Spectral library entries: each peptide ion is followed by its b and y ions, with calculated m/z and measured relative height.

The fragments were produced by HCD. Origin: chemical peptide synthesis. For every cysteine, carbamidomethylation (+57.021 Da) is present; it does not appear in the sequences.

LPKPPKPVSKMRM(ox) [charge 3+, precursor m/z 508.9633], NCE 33
	166.053 | 19 y1
	211.144 | 5 b2
	339.239 | 3 b3
	432.725 | 8 y7^2+
	453.195 | 1 y3
	496.773 | 3 y8^2+
	545.299 | 8 y9^2+
	581.290 | 1 y4
	593.825 | 100 y10^2+
	657.873 | 12 y11^2+
	668.322 | 5 y5
	706.399 | 6 y12^2+
	864.443 | 8 y7
	1089.591 | 2 y9

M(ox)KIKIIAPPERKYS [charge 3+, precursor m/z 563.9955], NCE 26
	106.050 | 2 y1
	199.108 | 8 y3^2+
	269.113 | 2 y2
	276.138 | 5 b2
	277.158 | 2 y4^2+
	315.704 | 1 b5^2+
	372.246 | 5 b6^2+
	389.222 | 5 b3
	390.206 | 2 y6^2+
	407.765 | 19 b7^2+
	438.732 | 100 y7^2+
	456.291 | 13 b8^2+
	474.251 | 14 y8^2+
	517.317 | 2 b4
	530.793 | 3 y9^2+
	553.309 | 1 y4
	587.335 | 3 y10^2+
	630.401 | 4 b5
	651.382 | 8 y11^2+
	682.352 | 1 y5
	707.924 | 7 y12^2+
	711.437 | 4 b12^2+
	743.485 | 4 b6
	771.972 | 2 y13^2+
	779.405 | 21 y6
	814.522 | 19 b7
	876.457 | 28 y7
	947.495 | 6 y8
	1060.579 | 1 y9

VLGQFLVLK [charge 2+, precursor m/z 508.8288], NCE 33
	147.113 | 7 y1
	213.160 | 25 b2
	260.197 | 3 y2
	545.308 | 4 b5
	658.392 | 3 b6
	747.476 | 10 y6
	804.498 | 100 y7
	917.582 | 25 y8

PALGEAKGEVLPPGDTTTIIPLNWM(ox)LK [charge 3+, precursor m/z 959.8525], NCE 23
	147.113 | 2 y1
	169.097 | 3 b2
	260.197 | 2 y2
	282.181 | 4 b3
	407.232 | 3 y3
	459.249 | 8 y7^2+
	515.791 | 5 y8^2+
	533.301 | 3 b11^2+
	539.282 | 2 b6
	581.827 | 9 b12^2+
	593.312 | 2 y4
	622.857 | 2 y10^2+
	658.864 | 2 b14^2+
	667.377 | 2 b7
	707.354 | 3 y5
	716.378 | 5 b15^2+
	766.901 | 9 b16^2+
	817.425 | 13 b17^2+
	858.455 | 4 y15^2+
	867.949 | 18 b18^2+
	906.982 | 97 y16^2+
	917.491 | 100 y7
	924.491 | 33 b19^2+
	952.510 | 10 b10
	963.524 | 5 y17^2+
	981.033 | 38 b20^2+
	1030.575 | 39 y8
	1065.594 | 79 b11
	1143.659 | 13 y9
	1162.647 | 5 b12
	1244.707 | 10 y10
	1345.755 | 4 y11
	1446.802 | 3 y12

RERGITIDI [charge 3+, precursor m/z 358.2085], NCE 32
	132.102 | 63 y1
	221.630 | 8 b3^2+
	247.129 | 11 y2
	250.140 | 23 b4^2+
	286.151 | 6 b2
	306.682 | 13 b5^2+
	357.206 | 71 b6^2+
	413.748 | 21 b7^2+
	471.262 | 100 b8^2+

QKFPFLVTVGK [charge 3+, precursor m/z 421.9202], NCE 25
	147.113 | 5 y1
	202.629 | 3 y4^2+
	204.134 | 39 y2
	251.145 | 2 b4^2+
	252.163 | 12 y5^2+
	257.161 | 1 b2
	303.203 | 27 y3
	308.705 | 4 y6^2+
	324.679 | 6 b5^2+
	381.221 | 9 b6^2+
	404.250 | 90 y4
	430.755 | 5 b7^2+
	430.766 | 5 y8^2+
	501.282 | 6 b4
	503.319 | 100 y5
	530.813 | 1 b9^2+
	568.347 | 2 y10^2+
	616.403 | 41 y6
	648.350 | 19 b5
	761.434 | 12 b6
	763.471 | 6 y7
	860.524 | 9 y8
	1007.592 | 2 y9

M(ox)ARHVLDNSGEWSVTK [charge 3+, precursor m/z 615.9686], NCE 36
	147.113 | 36 y1
	248.160 | 38 y2
	256.624 | 29 b4^2+
	306.158 | 24 b5^2+
	362.700 | 5 b6^2+
	375.181 | 15 b3
	420.213 | 28 b7^2+
	434.261 | 25 y4
	477.235 | 18 b8^2+
	512.240 | 100 b4
	611.308 | 39 b5
	613.783 | 13 b11^2+
	620.340 | 22 y5
	724.392 | 8 b6
	806.404 | 18 y7
	839.419 | 5 b7
	893.436 | 14 y8
	1007.479 | 7 y9
	1122.506 | 6 y10
	1226.558 | 5 b11